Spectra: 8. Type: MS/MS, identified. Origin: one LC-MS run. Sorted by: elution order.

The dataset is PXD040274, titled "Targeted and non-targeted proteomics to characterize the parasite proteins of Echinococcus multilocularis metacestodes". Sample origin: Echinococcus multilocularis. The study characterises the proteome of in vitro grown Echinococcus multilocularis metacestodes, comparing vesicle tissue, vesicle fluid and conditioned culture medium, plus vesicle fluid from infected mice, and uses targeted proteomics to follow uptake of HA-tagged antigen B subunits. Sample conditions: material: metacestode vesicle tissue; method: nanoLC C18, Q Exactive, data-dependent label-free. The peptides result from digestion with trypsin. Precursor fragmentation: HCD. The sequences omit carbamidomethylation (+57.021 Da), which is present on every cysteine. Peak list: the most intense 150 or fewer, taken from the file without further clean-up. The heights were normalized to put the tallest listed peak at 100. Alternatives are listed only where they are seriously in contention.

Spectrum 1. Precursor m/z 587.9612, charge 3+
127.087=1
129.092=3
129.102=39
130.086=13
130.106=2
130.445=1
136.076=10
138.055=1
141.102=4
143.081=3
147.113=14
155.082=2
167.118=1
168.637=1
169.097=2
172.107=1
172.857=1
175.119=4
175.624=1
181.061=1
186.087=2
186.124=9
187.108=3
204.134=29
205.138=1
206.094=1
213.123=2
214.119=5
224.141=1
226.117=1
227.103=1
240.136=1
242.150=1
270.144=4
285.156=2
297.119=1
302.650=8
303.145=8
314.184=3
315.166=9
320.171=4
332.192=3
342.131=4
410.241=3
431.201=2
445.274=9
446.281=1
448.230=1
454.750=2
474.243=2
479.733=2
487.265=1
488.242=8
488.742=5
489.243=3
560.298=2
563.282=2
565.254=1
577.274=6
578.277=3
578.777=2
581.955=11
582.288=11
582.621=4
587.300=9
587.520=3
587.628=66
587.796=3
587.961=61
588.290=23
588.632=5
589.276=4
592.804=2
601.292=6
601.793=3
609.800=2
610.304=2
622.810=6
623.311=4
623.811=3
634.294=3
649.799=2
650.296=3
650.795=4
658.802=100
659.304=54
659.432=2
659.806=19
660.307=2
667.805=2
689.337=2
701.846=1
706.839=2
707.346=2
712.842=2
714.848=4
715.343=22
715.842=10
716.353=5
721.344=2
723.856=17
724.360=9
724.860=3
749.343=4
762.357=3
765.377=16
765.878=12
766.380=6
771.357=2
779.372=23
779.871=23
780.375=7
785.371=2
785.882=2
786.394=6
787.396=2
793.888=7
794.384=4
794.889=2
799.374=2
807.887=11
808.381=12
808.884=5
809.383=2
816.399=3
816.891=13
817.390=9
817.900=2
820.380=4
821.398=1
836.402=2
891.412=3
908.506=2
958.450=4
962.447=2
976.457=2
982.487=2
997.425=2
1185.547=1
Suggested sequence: YRQEGQGRPEDLQGK with an M+1 precursor - 0.99
Monoisotopic mass: 1759.8602 Da; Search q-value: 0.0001; Observed mass: 1760.862 Da (M+1 peak); Residues the ladder does not order: Y1-R2, G7-R8, P9-E10
Labelled peaks:
* 147.113 = y1
* 204.134 = y2
* 332.192 = y3
* 445.274 = y4
* 560.298 = y5
* 786.394 = y7
* 592.804 = y11²⁺
* 320.171 = b2
* 448.230 = b3
* 577.274 = b4
* 634.294 = b5
* 762.357 = b6
* 488.242 = b8²⁺
* 601.292 = b10²⁺
* 658.802 = b11²⁺
* 715.343 = b12²⁺
* 779.372 = b13²⁺
* 807.887 = b14²⁺
* 129.102 = y1-H2O
* 130.086 = y1-NH3
* 186.124 = y2-H2O
* 187.108 = y2-NH3
* 314.184 = y3-H2O
* 315.166 = y3-NH3
* 982.487 = y9-NH3
* 712.842 = y13-NH3²⁺
* 303.145 = b2-NH3
* 431.201 = b3-NH3
* 958.450 = b8-NH3
* 479.733 = b8-NH3²⁺
* 649.799 = b11-H2O²⁺
* 799.374 = b14-NH3²⁺
* 581.955 = parent-NH3³⁺
* 587.628 = parent³⁺
* 186.087 = internal GQ
* 227.103 = internal PE
* 242.150 = internal LQ
* 342.131 = internal PED
* 136.076 = imm(Y)
* 130.106 = y1-H2O isotope
* 205.138 = y2 isotope
* 446.281 = y4 isotope
* 488.742 = b8²⁺ isotope
* 489.243 = b8²⁺ 2nd isotope
* 578.277 = b4 isotope
* 582.288 = parent-NH3³⁺ isotope
* 582.621 = parent-NH3³⁺ 2nd isotope
* 587.961 = parent³⁺ isotope
* 588.290 = parent³⁺ 2nd isotope
* 601.793 = b10²⁺ isotope
* 650.296 = b11-H2O²⁺ isotope
* 650.795 = b11-H2O²⁺ 2nd isotope
* 659.304 = b11²⁺ isotope
* 659.806 = b11²⁺ 2nd isotope
* 660.307 = b11²⁺ 3rd isotope
* 715.842 = b12²⁺ isotope
* 779.871 = b13²⁺ isotope
* 780.375 = b13²⁺ 2nd isotope
* 787.396 = y7 isotope

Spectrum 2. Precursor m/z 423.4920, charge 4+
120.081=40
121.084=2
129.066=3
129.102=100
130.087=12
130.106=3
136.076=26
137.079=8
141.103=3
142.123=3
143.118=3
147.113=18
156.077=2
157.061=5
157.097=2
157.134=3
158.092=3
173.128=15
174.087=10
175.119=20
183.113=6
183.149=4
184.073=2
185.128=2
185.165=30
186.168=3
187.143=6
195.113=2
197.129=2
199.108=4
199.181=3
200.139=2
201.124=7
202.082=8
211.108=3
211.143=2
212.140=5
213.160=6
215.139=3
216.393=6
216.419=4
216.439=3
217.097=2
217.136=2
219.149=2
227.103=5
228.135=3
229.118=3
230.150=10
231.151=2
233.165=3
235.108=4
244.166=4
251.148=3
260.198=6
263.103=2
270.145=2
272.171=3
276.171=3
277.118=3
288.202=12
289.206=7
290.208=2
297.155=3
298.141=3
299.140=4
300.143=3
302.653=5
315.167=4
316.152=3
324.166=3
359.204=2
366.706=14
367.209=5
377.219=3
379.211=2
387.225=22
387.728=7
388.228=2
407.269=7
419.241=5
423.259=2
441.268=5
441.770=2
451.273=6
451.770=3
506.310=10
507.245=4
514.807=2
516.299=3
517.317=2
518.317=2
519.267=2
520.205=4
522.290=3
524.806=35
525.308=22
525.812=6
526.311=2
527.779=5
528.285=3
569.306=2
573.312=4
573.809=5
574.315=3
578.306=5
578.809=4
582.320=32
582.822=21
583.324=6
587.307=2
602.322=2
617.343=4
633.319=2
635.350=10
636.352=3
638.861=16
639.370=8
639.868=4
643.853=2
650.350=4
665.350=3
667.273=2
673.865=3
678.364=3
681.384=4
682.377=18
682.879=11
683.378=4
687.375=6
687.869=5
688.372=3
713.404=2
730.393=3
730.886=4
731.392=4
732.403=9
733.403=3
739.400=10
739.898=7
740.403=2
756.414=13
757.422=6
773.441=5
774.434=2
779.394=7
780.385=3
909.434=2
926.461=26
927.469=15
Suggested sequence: VINSLDFKPTRPFR with an M+1 precursor - 0.99
Monoisotopic mass: 1688.9362 Da; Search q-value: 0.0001; Observed mass: 1689.939 Da (M+1 peak); Residues the ladder does not order: V1-I2, P9-R11, P12-F13
Labelled peaks:
* 175.119 = y1
* 419.241 = y3
* 773.441 = y6
* 387.225 = y6²⁺
* 451.273 = y7²⁺
* 524.806 = y8²⁺
* 582.320 = y9²⁺
* 638.861 = y10²⁺
* 682.377 = y11²⁺
* 739.400 = y12²⁺
* 213.160 = b2
* 158.092 = y1-NH3
* 756.414 = y6-NH3
* 516.299 = y8-NH3²⁺
* 573.312 = y9-H2O²⁺
* 573.809 = y9-NH3²⁺
* 673.865 = y11-NH3²⁺
* 730.393 = y12-H2O²⁺
* 730.886 = y12-NH3²⁺
* 185.165 = a2
* 297.155 = internal INS-H2O
* 298.141 = internal SLD-H2O
* 315.167 = internal INS
* 316.152 = internal SLD
* 120.081 = imm(F)
* 121.084 = imm(F) isotope
* 186.168 = a2 isotope
* 387.728 = y6²⁺ isotope
* 388.228 = y6²⁺ 2nd isotope
* 451.770 = y7²⁺ isotope
* 525.308 = y8²⁺ isotope
* 525.812 = y8²⁺ 2nd isotope
* 526.311 = y8²⁺ 3rd isotope
* 574.315 = y9-NH3²⁺ isotope
* 582.822 = y9²⁺ isotope
* 583.324 = y9²⁺ 2nd isotope
* 682.879 = y11²⁺ isotope
* 683.378 = y11²⁺ 2nd isotope
* 731.392 = y12-NH3²⁺ isotope
* 739.898 = y12²⁺ isotope
* 740.403 = y12²⁺ 2nd isotope
* 757.422 = y6-NH3 isotope

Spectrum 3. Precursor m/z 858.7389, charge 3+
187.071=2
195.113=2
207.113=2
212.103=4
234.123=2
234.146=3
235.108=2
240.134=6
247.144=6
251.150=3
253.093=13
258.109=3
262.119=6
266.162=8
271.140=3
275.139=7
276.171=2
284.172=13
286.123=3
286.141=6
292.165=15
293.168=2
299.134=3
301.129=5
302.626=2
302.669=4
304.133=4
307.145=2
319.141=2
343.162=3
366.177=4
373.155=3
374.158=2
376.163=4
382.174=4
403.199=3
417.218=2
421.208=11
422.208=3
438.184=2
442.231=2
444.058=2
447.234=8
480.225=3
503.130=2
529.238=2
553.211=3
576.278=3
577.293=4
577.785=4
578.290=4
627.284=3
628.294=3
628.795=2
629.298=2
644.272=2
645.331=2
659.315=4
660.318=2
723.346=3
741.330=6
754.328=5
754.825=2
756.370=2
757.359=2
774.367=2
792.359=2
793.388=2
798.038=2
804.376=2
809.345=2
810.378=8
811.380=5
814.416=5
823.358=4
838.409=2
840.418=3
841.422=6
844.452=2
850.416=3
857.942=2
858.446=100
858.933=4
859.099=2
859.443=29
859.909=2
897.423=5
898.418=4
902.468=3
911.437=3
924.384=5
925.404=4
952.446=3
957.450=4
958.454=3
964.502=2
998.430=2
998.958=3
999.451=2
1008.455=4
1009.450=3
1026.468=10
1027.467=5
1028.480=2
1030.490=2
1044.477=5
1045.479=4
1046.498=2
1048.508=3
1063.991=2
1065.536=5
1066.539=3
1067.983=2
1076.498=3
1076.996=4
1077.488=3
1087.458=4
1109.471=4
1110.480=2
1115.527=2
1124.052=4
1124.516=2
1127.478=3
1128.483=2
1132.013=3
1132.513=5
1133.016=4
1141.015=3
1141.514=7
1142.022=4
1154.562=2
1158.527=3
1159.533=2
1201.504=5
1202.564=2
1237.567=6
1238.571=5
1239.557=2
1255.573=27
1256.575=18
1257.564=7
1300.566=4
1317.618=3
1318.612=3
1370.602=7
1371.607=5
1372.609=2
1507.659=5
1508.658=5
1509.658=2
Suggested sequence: YKEGVNFNIHDPNSFSFEYHK with an M+2 precursor - 0.99
Monoisotopic mass: 2571.1819 Da; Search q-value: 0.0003; Observed mass: 2573.195 Da (M+2 peak); Residues the ladder does not order: Y1-K2, G4-V5, N6-F7, H20-K21
Labelled peaks:
* 284.172 = y2
* 447.234 = y3
* 576.278 = y4
* 723.346 = y5
* 810.378 = y6
* 957.450 = y7
* 1044.477 = y8
* 1158.527 = y9
* 1255.573 = y10
* 1370.602 = y11
* 1507.659 = y12
* 754.328 = y12²⁺
* 1076.498 = y18²⁺
* 1141.015 = y19²⁺
* 292.165 = b2
* 421.208 = b3
* 577.293 = b5
* 838.409 = b7
* 952.446 = b8
* 1065.536 = b9
* 1317.618 = b11
* 659.315 = b11²⁺
* 998.958 = b17²⁺
* 266.162 = y2-H2O
* 1026.468 = y8-H2O
* 1237.567 = y10-H2O
* 1067.983 = y18-NH3²⁺
* 1132.013 = y19-H2O²⁺
* 1132.513 = y19-NH3²⁺
* 275.139 = b2-NH3
* 403.199 = b3-H2O
* 1048.508 = b9-NH3
* 187.071 = internal EG
* 207.113 = internal SF-CO
* 212.103 = internal PN
* 234.123 = internal NF-CO
* 235.108 = internal SF
* 251.150 = internal IH
* 253.093 = internal HD
* 262.119 = internal NF
* 271.140 = internal GVN
* 286.141 = internal EGV
* 299.134 = internal PNS
* 301.129 = internal YH
* 366.177 = internal IHD
* 376.163 = internal NFN
* 382.174 = internal FSF
* 293.168 = b2 isotope
* 422.208 = b3 isotope
* 754.825 = y12²⁺ isotope
* 811.380 = y6 isotope
* 958.454 = y7 isotope
* 999.451 = b17²⁺ isotope
* 1027.467 = y8-H2O isotope
* 1045.479 = y8 isotope
* 1066.539 = b9 isotope
* 1076.996 = y18²⁺ isotope
* 1077.488 = y18²⁺ 2nd isotope
* 1133.016 = y19-NH3²⁺ isotope
* 1141.514 = y19²⁺ isotope
* 1142.022 = y19²⁺ 2nd isotope
* 1159.533 = y9 isotope
* 1238.571 = y10-H2O isotope
* 1256.575 = y10 isotope
* 1318.612 = b11 isotope
* 1371.607 = y11 isotope
* 1372.609 = y11 2nd isotope
* 1508.658 = y12 isotope
* 1509.658 = y12 2nd isotope

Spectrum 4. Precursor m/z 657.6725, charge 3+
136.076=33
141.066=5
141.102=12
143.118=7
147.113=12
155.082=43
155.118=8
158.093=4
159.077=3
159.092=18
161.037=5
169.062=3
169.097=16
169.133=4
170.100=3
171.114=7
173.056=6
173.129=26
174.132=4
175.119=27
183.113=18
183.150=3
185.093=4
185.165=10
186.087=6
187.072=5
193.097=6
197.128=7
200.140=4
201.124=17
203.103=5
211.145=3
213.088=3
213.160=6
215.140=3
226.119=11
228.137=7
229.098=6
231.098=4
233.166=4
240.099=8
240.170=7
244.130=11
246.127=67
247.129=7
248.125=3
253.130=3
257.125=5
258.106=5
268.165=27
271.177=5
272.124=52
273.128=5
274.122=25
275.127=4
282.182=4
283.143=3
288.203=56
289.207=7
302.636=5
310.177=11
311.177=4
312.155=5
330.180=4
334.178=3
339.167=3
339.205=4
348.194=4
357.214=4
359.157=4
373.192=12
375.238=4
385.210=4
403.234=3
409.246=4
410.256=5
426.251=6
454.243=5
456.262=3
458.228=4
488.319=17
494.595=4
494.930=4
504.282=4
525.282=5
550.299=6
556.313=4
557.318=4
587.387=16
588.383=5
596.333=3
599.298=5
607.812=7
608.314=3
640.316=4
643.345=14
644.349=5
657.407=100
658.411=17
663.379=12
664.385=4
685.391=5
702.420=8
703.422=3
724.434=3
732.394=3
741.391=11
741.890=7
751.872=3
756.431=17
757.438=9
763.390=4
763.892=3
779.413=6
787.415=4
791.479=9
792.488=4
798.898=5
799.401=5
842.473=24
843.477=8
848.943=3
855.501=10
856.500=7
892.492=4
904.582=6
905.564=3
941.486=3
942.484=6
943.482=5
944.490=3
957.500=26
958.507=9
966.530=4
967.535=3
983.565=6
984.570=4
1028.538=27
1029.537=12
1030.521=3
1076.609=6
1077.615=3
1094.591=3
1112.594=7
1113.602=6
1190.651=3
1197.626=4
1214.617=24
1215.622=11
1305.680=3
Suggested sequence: CLVAGYDNGDIKLFDLR with an M+2 precursor - 0.90
Monoisotopic mass: 1967.9775 Da; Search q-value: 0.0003; Observed mass: 1969.996 Da (M+2 peak); Residues the ladder does not order: C1-L2, G5-Y6, G9-I11
Labelled peaks:
* 175.119 = y1
* 288.203 = y2
* 403.234 = y3
* 550.299 = y4
* 663.379 = y5
* 791.479 = y6
* 1076.609 = y9
* 1190.651 = y10
* 1305.680 = y11
* 763.390 = y13²⁺
* 798.898 = y14²⁺
* 274.122 = b2
* 373.192 = b3
* 158.093 = y1-NH3
* 271.177 = y2-NH3
* 246.127 = a2
* 228.137 = internal VAG
* 357.214 = internal DIK
* 504.282 = internal KLFD
* 136.076 = imm(Y)
* 247.129 = a2 isotope
* 275.127 = b2 isotope
* 289.207 = y2 isotope
* 664.385 = y5 isotope
* 763.892 = y13²⁺ isotope
* 792.488 = y6 isotope
* 799.401 = y14²⁺ isotope
* 1077.615 = y9 isotope

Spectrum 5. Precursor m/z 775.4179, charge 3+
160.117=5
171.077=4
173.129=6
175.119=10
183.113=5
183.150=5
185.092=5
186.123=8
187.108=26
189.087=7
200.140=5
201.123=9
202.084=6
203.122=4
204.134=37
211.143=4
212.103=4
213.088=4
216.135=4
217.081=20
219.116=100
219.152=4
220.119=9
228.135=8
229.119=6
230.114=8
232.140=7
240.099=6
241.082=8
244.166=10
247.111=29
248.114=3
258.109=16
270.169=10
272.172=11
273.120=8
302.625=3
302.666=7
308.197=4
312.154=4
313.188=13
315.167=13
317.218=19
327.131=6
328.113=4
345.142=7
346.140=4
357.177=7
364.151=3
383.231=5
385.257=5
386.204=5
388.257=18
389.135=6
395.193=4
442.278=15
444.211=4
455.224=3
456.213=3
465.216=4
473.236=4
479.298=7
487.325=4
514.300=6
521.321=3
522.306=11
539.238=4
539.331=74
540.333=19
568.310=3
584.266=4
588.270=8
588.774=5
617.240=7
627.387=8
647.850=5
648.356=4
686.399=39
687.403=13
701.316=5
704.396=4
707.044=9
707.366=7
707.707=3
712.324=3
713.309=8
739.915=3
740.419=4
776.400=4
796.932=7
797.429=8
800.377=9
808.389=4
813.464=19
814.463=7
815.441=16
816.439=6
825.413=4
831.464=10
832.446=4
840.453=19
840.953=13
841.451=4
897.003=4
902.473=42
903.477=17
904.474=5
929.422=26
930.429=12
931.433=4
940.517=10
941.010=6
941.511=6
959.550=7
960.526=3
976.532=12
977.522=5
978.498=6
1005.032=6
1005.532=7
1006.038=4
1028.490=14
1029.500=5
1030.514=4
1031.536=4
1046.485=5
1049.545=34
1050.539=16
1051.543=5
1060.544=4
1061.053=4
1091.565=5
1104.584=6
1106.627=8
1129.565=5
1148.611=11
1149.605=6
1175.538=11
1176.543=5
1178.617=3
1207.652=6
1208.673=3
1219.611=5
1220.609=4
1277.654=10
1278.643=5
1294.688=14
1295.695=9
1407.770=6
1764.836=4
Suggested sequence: SVQESLSNALSTFKENTVAIGK with an M+1 precursor - 0.90
Monoisotopic mass: 2322.2067 Da; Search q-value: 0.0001; Observed mass: 2323.232 Da (M+1 peak); Residues the ladder does not order: S1-V2, E15-T17, G21-K22
Labelled peaks:
* 204.134 = y2
* 317.218 = y3
* 388.257 = y4
* 487.325 = y5
* 244.166 = y5²⁺
* 831.464 = y8
* 959.550 = y9
* 1106.627 = y10
* 1207.652 = y11
* 1294.688 = y12
* 647.850 = y12²⁺
* 1407.770 = y13
* 704.396 = y13²⁺
* 739.915 = y14²⁺
* 796.932 = y15²⁺
* 840.453 = y16²⁺
* 897.003 = y17²⁺
* 940.517 = y18²⁺
* 1005.032 = y19²⁺
* 187.108 = b2
* 315.167 = b3
* 444.211 = b4
* 1060.544 = b20²⁺
* 186.123 = y2-H2O
* 1277.654 = y12-NH3
* 273.120 = internal SNA
* 327.131 = internal QES-H2O
* 345.142 = internal QES
* 357.177 = internal VQE
* 386.204 = internal LSNA
* 473.236 = internal KENT
* 648.356 = y12²⁺ isotope
* 740.419 = y14²⁺ isotope
* 797.429 = y15²⁺ isotope
* 840.953 = y16²⁺ isotope
* 841.451 = y16²⁺ 2nd isotope
* 1005.532 = y19²⁺ isotope
* 1006.038 = y19²⁺ 2nd isotope
* 1061.053 = b20²⁺ isotope
* 1295.695 = y12 isotope

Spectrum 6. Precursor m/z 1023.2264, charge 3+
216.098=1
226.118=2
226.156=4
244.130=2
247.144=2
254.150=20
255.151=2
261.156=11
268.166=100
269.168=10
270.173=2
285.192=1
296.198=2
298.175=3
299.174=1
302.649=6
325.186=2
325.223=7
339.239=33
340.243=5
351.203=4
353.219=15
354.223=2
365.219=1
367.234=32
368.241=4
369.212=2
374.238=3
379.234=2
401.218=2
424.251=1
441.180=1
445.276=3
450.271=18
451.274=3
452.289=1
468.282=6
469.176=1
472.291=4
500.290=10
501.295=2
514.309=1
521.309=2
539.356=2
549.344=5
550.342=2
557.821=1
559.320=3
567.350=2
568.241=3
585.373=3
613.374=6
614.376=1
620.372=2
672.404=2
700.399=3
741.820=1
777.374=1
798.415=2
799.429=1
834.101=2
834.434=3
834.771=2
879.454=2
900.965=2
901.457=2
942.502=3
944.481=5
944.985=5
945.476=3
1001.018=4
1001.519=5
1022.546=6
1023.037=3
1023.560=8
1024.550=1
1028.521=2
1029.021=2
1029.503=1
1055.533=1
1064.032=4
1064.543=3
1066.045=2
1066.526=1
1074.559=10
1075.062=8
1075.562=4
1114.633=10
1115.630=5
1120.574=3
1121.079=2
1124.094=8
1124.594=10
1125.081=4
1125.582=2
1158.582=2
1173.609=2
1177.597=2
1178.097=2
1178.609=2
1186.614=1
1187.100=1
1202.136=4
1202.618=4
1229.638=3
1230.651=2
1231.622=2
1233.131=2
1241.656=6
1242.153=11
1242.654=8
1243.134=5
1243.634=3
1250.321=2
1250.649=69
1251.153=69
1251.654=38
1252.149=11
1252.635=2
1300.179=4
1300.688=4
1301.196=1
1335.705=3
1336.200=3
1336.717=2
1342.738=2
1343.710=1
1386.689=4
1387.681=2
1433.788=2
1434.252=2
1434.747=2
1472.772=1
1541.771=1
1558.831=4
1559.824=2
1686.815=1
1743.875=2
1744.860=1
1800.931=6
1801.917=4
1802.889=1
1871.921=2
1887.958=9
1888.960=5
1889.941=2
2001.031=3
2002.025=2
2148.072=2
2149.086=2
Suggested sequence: TVPVAVPGVVFLSGGQSELDATRNLNAINK with an M+1 precursor - 0.99
Monoisotopic mass: 3065.6509 Da; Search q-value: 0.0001; Observed mass: 3066.657 Da (M+1 peak); Residues the ladder does not order: T1-V2, G15-Q16, S17-E18, A21-N24, N29-K30
Labelled peaks:
* 261.156 = y2
* 374.238 = y3
* 445.276 = y4
* 559.320 = y5
* 672.404 = y6
* 1114.633 = y10
* 557.821 = y10²⁺
* 1229.638 = y11
* 1342.738 = y12
* 1558.831 = y14
* 1743.875 = y16
* 1800.931 = y17
* 900.965 = y17²⁺
* 1887.958 = y18
* 944.481 = y18²⁺
* 2001.031 = y19
* 1001.018 = y19²⁺
* 2148.072 = y20
* 1074.559 = y20²⁺
* 1124.094 = y21²⁺
* 1173.609 = y22²⁺
* 1202.136 = y23²⁺
* 1250.649 = y24²⁺
* 1300.179 = y25²⁺
* 1335.705 = y26²⁺
* 1433.788 = y28²⁺
* 298.175 = b3
* 468.282 = b5
* 567.350 = b6
* 244.130 = y2-NH3
* 1541.771 = y14-NH3
* 1241.656 = y24-H2O²⁺
* 1242.153 = y24-NH3²⁺
* 379.234 = b4-H2O
* 450.271 = b5-H2O
* 549.344 = b6-H2O
* 539.356 = a6
* 216.098 = internal QS
* 247.144 = internal VF
* 254.150 = internal VPG
* 268.166 = internal PVA
* 296.198 = internal VPV
* 299.174 = internal LNA
* 325.186 = internal AVPG
* 353.219 = internal VPGV
* 367.234 = internal VPVA
* 500.290 = internal PGVVF
* 521.309 = internal PVAVPG
* 613.374 = internal PGVVFL
* 255.151 = internal VPG isotope
* 269.168 = internal PVA isotope
* 270.173 = internal PVA 2nd isotope
* 354.223 = internal VPGV isotope
* 368.241 = internal VPVA isotope
* 451.274 = b5-H2O isotope
* 501.295 = internal PGVVF isotope
* 550.342 = b6-H2O isotope
* 614.376 = internal PGVVFL isotope
* 944.985 = y18²⁺ isotope
* 1001.519 = y19²⁺ isotope
* 1075.062 = y20²⁺ isotope
* 1075.562 = y20²⁺ 2nd isotope
* 1115.630 = y10 isotope
* 1124.594 = y21²⁺ isotope
* 1230.651 = y11 isotope
* 1242.654 = y24-NH3²⁺ isotope
* 1251.153 = y24²⁺ isotope
* 1251.654 = y24²⁺ 2nd isotope
* 1252.149 = y24²⁺ 3rd isotope
* 1300.688 = y25²⁺ isotope
* 1301.196 = y25²⁺ 2nd isotope
* 1336.200 = y26²⁺ isotope
* 1559.824 = y14 isotope
* 1888.960 = y18 isotope
* 2002.025 = y19 isotope
* 2149.086 = y20 isotope

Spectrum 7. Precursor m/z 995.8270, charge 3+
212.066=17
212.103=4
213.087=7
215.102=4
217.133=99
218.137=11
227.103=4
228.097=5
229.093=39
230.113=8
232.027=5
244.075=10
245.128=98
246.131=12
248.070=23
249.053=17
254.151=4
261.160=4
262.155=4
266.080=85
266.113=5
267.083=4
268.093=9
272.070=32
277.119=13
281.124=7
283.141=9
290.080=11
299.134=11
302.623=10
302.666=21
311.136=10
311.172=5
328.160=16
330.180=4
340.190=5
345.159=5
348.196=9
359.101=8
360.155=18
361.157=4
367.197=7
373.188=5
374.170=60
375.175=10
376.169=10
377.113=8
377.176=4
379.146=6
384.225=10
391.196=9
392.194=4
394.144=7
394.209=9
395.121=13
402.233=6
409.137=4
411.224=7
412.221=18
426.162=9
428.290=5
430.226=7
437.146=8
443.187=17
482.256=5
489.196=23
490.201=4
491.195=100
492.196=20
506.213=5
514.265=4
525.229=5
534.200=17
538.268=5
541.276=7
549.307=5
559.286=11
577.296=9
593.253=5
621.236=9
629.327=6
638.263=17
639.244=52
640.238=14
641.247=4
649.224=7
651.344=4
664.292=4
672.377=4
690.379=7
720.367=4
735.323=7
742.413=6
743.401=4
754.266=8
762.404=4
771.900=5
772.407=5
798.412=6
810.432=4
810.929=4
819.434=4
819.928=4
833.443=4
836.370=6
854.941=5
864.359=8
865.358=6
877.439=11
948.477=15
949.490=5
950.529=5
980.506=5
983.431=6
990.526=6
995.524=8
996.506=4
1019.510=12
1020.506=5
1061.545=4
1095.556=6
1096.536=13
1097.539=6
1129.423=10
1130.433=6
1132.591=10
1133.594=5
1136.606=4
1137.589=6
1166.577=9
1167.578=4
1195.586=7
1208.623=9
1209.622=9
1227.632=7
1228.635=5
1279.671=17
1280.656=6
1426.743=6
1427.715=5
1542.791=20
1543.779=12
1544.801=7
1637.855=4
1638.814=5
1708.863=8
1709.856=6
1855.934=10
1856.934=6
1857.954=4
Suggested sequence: NNVDVFYFACLVPIHVLFTAAGEMEK with an M+1 precursor - 0.90
Monoisotopic mass: 2983.4612 Da; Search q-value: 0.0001; Observed mass: 2984.459 Da (M+1 peak); Residues the ladder does not order: V5-V12, P13-H15, G22-K26
Labelled peaks:
* 593.253 = y5
* 664.292 = y6
* 735.323 = y7
* 836.370 = y8
* 983.431 = y9
* 1096.536 = y10
* 1195.586 = y11
* 1542.791 = y14
* 771.900 = y14²⁺
* 229.093 = b2
* 328.160 = b3
* 443.187 = b4
* 1427.715 = y13-H2O
* 212.066 = b2-NH3
* 311.136 = b3-NH3
* 426.162 = b4-NH3
* 525.229 = b5-NH3
* 1280.656 = b23-H2O²⁺
* 772.407 = y14²⁺ isotope
* 1097.539 = y10 isotope

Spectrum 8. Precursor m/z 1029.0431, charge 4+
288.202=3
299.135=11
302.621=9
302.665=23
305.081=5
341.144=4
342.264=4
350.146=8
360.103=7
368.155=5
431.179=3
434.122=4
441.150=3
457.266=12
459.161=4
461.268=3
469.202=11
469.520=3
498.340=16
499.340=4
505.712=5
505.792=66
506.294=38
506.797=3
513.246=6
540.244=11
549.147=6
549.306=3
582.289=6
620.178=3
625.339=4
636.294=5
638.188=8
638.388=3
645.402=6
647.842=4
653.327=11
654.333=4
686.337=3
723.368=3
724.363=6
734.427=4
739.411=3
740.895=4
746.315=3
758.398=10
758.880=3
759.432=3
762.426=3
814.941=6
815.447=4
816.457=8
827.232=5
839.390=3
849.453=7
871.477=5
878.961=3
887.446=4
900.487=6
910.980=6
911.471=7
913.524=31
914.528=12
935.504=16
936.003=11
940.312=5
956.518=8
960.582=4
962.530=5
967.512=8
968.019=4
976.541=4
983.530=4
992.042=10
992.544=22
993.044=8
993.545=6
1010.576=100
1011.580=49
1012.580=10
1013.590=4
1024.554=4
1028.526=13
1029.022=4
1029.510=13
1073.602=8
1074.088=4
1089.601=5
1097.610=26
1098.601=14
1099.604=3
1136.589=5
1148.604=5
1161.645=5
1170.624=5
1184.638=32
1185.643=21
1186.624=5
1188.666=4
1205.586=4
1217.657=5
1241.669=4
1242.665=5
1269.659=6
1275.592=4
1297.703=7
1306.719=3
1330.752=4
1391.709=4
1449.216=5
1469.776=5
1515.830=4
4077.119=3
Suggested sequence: APENQIAADLIIEHLLQLISSSPNSCLSSPPGNFPILR with an M+1 precursor - 0.85
Monoisotopic mass: 4111.1412 Da; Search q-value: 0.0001; Observed mass: 4112.143 Da (M+1 peak); Residues the ladder does not order: A1-Q5, A8-I11, I12-H14, I19-C26, G32-N33, P35-I36, L37-R38
Labelled peaks:
* 288.202 = y2
* 498.340 = y4
* 645.402 = y5
* 816.457 = y7
* 913.524 = y8
* 457.266 = y8²⁺
* 1010.576 = y9
* 505.792 = y9²⁺
* 1097.610 = y10
* 549.306 = y10²⁺
* 1184.638 = y11
* 1297.703 = y12
* 1242.665 = y23²⁺
* 540.244 = b5
* 653.327 = b6
* 724.363 = b7
* 1136.589 = b11
* 758.398 = b14²⁺
* 814.941 = b15²⁺
* 871.477 = b16²⁺
* 935.504 = b17²⁺
* 992.042 = b18²⁺
* 636.294 = b6-NH3
* 983.530 = b18-NH3²⁺
* 1170.624 = b22-NH3²⁺
* 1024.554 = parent-NH3⁴⁺
* 299.135 = internal SPN
* 341.144 = internal PEN
* 459.161 = internal PNSC
* 469.202 = internal PENQ
* 513.246 = internal PPGNF
* 582.289 = internal PENQI
* 499.340 = y4 isotope
* 506.294 = y9²⁺ isotope
* 506.797 = y9²⁺ 2nd isotope
* 654.333 = b6 isotope
* 815.447 = b15²⁺ isotope
* 914.528 = y8 isotope
* 936.003 = b17²⁺ isotope
* 992.544 = b18²⁺ isotope
* 993.044 = b18²⁺ 2nd isotope
* 993.545 = b18²⁺ 3rd isotope
* 1011.580 = y9 isotope
* 1012.580 = y9 2nd isotope
* 1013.590 = y9 3rd isotope
* 1185.643 = y11 isotope